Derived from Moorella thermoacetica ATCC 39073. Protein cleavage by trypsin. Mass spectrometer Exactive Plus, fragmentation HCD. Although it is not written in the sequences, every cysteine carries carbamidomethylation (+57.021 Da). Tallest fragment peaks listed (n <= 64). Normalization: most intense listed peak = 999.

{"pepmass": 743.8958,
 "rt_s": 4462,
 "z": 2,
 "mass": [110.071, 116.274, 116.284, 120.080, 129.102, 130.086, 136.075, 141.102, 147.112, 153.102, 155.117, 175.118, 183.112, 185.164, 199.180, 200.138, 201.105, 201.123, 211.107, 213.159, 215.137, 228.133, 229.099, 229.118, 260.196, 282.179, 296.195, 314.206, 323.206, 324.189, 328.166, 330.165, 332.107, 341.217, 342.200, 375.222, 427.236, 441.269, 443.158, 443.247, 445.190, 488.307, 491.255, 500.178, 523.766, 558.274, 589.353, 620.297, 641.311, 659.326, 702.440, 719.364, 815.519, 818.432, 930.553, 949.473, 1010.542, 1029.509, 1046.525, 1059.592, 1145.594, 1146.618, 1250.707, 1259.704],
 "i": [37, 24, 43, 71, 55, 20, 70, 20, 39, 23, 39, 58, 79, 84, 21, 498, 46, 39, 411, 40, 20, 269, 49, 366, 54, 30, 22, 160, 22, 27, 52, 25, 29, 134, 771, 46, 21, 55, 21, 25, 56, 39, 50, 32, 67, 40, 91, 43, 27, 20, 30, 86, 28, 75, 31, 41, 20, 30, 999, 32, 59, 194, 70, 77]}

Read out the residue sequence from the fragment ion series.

The precursor at m/z 743.8958 with charge 2+ has a neutral mass of 1485.777 Da.

y ions read from the C-terminal end; the starting point is water plus a proton (19.018):
y1 175.118: +156.100 = R
y 491.255: +316.137 = a mass that would fit C(+57.02) + R
y 620.297: +129.042 = E
y 719.364: +99.067 = V
y 818.432: +99.068 = V
y 949.473: +131.041 = M
y 1046.525: +97.052 = P
y 1145.594: +99.069 = V
Interval from the last y ion to the full peptide (MH+): 341.19 = a gap, not read here

Take a proton (1.007) as the start and read the b series from the N-terminus:
b2 229.118: +228.111 = a mass that would fit D + L/I, or E + V, or M + P
b3 342.200: +113.082 = L/I
b4 441.269: +99.069 = V

Sequence with mass gaps: <228.111>LVPMVVE<316.137>R. Read L as L or I.

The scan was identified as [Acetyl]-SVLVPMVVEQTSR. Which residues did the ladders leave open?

- [Acetyl]-SV: calculated 228.111, observed 228.111
- QTS: calculated 316.138, observed 316.137
Its calculated mass is 1485.786 Da, and the precursor gives 1485.777.

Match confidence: 90%
Peak labels:
175.118,y(1)
491.255,y(4)
620.297,y(5)
719.364,y(6)
818.432,y(7)
949.473,y(8)
1046.525,y(9)
523.766,y(9)^2+
1145.594,y(10)
229.118,b(2)
342.200,b(3)
441.269,b(4)
211.107,b(2)-H2O
324.189,b(3)-H2O
201.123,a(2)
314.206,a(3)
185.164,int(VL-CO)
201.105,int(PM-CO)
213.159,int(VL)
229.099,int(PM)
328.166,int(VPM)
427.236,int(VPMV)
Likely also present: NLISEDLITLDLK (2+, m/z 743.92): y(1) 147.112, b(2) 228.133, y(2) 260.196, b(3) 341.217, y(3) 375.222, y(4) 488.307, y(5) 589.353, y(6) 702.440, y(7) 815.519, y(8) 930.553, y(9) 1059.592, y(10) 1146.618, y(11) 1259.704